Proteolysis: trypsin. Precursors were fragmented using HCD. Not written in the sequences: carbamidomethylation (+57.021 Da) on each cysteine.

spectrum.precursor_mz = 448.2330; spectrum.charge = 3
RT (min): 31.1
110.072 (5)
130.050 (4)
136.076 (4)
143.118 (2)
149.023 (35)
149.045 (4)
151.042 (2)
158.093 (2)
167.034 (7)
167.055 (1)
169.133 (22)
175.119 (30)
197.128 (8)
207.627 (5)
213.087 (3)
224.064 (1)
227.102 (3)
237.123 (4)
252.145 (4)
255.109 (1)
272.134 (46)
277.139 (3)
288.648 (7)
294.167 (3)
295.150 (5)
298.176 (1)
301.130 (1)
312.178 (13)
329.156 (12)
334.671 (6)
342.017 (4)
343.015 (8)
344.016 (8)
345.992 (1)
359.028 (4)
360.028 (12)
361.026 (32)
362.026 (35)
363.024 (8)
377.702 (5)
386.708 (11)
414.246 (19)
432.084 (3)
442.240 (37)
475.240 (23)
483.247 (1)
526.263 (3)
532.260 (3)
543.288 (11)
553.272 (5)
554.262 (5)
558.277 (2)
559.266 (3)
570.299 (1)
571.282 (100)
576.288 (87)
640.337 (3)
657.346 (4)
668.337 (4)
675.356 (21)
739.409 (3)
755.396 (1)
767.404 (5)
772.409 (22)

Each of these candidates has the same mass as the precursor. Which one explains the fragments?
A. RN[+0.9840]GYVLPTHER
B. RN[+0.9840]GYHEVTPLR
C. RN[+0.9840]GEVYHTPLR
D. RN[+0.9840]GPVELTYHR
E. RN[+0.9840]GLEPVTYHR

E (RN[+0.9840]GLEPVTYHR). Count the b and y ions that match: 3 for A, 3 for B, 3 for C, 8 for D and 15 for E.

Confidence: 0.99
What each peak is: imm H (110.072), imm Y (136.076), y1-17 (158.093), int(PV-28) (169.133), y1 (175.119), int(PV) (197.128), int(EP) (227.102), b2-17 (255.109), b2 (272.134), b5-18^2 (277.139), y4^2 (288.648), y2-18 (294.167), y2-17 (295.150), int(PVT) (298.176), int(YH) (301.130), y2 (312.178), b3 (329.156), b6^2 (334.671), y6-18^2 (377.702), y6^2 (386.708), a4 (414.246), b4 (442.240), y3 (475.240), a5 (543.288), b5-18 (553.272), y4-18 (558.277), y4-17 (559.266), b5 (571.282), y4 (576.288), a6 (640.337), y5-18 (657.346), b6 (668.337), y5 (675.356), a7 (739.409), b7 (767.404), y6 (772.409)